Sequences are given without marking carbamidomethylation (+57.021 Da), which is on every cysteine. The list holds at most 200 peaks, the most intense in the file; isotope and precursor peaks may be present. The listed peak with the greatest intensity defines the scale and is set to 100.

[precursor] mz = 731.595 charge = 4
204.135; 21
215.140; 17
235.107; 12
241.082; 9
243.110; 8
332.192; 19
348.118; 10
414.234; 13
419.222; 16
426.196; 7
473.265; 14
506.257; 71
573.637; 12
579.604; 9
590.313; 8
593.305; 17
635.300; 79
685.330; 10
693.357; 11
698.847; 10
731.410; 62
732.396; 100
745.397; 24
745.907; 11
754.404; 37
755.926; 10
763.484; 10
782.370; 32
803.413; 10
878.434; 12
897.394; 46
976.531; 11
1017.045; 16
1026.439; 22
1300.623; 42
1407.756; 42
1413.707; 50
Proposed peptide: LEK[+43.0058]EIETYHNLLEGGQEDFESSGAGK, 0.35
Observed mass: 2922.351 Da
What each peak is:
y2 +GK	204.135
y4 +GA	332.192
y5 +S	419.222
y6 +S	506.257
y7 +E	635.300
y8 +F	782.370
y9 +D	897.394
y10 +E	1026.439
b3 +LEK[+43.0058]	414.234
b10	1300.623
b11 +L	1413.707
b11-17^2+	698.847
a2	215.140
internal-GGQ	243.110

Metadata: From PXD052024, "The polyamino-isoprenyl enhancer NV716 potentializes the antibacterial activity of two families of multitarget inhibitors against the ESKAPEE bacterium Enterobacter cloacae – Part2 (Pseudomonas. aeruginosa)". Species: Pseudomonas aeruginosa BWHPSA046. Recorded for this sample: strain: PAO1; material: total cell lysate; extract: streptavidin enrichment of desthiobiotin-clicked proteins. Protease: trypsin. Analysis was carried out on Q Exactive Plus. Fragment peaks have been charge-reduced to 1+ wherever their charge could be determined.